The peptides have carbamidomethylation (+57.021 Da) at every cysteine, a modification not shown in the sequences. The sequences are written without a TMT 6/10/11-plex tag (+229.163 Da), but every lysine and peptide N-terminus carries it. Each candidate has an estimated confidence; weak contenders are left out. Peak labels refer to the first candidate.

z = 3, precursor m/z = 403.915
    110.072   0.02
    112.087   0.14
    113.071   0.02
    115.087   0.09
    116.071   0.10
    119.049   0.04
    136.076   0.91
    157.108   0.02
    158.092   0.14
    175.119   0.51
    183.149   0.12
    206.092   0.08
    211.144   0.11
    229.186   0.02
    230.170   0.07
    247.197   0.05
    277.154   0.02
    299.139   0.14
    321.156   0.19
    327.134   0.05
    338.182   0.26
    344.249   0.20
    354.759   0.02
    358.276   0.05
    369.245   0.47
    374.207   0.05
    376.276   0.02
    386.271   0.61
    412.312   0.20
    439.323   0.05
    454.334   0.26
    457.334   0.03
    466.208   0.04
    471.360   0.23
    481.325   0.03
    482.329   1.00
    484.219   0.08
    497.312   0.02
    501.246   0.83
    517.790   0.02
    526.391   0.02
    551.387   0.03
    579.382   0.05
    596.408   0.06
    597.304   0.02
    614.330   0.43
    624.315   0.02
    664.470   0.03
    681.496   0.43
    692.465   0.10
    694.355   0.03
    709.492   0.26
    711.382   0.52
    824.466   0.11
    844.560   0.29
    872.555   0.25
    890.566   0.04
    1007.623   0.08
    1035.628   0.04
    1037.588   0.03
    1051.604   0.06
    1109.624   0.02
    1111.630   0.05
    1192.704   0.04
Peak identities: {"y(1)": 175.119, "y(2)": 338.182, "y(3)": 501.246, "y(4)": 614.330, "y(5)": 711.382, "y(6)": 824.466, "b(1)": 386.271, "b(3)": 596.408, "b(4)": 709.492, "b(5)": 872.555, "b(6)": 1035.628, "y(1)-18": 157.108, "y(1)-17": 158.092, "y(2)-17": 321.156, "y(3)-17": 484.219, "y(4)-17": 597.304, "y(5)-17": 694.355, "b(2)-17": 482.329, "b(3)-17": 579.382, "b(4)-17": 692.465, "a(1)": 358.276, "a(2)": 471.360, "a(4)": 681.496, "a(5)": 844.560, "a(6)": 1007.623, "LP-28 internal": 183.149, "LP internal": 211.144, "LY internal": 277.154, "YY-28 internal": 299.139, "YY internal": 327.134, "PLY internal": 374.207, "imm R-17": 112.087, "imm Y": 136.076, "cleaved tag": 230.170}
Candidate peptides:
- RLPLYYR 99%
Molecular formula: C55[13C]4H93N14[15N]O12
Monoisotopic mass: 1208.7233 Da
Matched intensity: 79%
From protein: Redox-sensing transcriptional repressor Rex (rex, P60385)
Protein positions: 14-20

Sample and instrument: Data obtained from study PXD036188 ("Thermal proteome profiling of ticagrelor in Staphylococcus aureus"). Species sampled: Staphylococcus aureus. The sample: tmt mix: ticagrelor doses and temperatures (2D thermal proteome profiling). Digestion enzyme: trypsin. The data come from Q Exactive.